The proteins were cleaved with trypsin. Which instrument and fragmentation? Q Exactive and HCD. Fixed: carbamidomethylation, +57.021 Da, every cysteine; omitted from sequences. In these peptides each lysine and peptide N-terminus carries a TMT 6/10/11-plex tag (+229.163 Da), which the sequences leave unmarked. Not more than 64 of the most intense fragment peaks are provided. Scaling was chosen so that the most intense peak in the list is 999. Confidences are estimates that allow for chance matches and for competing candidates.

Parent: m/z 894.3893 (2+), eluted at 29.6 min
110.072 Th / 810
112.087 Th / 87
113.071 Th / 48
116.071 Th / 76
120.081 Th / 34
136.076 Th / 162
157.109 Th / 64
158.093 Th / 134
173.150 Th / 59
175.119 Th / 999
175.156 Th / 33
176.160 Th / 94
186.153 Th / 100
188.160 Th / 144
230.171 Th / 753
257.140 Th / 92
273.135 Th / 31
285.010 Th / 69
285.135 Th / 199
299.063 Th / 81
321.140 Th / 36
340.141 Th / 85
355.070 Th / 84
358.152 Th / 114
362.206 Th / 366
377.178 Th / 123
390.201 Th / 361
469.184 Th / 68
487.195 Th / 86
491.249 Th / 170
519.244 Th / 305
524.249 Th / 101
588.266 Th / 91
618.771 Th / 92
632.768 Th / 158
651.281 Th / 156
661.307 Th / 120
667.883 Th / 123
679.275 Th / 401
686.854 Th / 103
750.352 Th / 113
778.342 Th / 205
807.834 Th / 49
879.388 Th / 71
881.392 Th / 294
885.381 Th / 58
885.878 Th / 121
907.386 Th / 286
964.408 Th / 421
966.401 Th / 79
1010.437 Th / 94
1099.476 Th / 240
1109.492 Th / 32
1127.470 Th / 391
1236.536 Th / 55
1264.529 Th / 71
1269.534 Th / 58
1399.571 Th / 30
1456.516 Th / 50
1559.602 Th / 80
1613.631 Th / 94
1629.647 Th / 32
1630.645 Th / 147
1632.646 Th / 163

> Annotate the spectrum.
175.12: y1 +R
377.18: y3 +SD
524.25: y4 +F
661.31: y5 +H
881.39: y7 +GY
1010.44: y8 +E
1269.53: y10 +CV
390.20: b1 +C
519.24: b2 +E
679.28: b3 +C
778.34: b4 +V
907.39: b5 +E
964.41: b6 +G
1127.47: b7 +Y
1264.53: b8 +H
632.77: b8^2+
157.11: y1-H2O
158.09: y1-NH3
362.21: a1
491.25: a2
651.28: a3
750.35: a4
879.39: a5
1099.48: a7
1236.54: a8
885.38: precursor-H2O^2+
885.88: precursor-NH3^2+
257.14: internal-HF-CO
285.14: internal-HF
358.15: internal-GYH
487.20: internal-EGYH
110.07: Imm-H
112.09: Imm-R-NH3
120.08: Imm-F
136.08: Imm-Y
230.17: tag ion

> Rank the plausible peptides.
CECVEGYHFSDR
How sure: 99%

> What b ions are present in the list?
b1, b2, b3, b4, b5, b6, b7 and b8.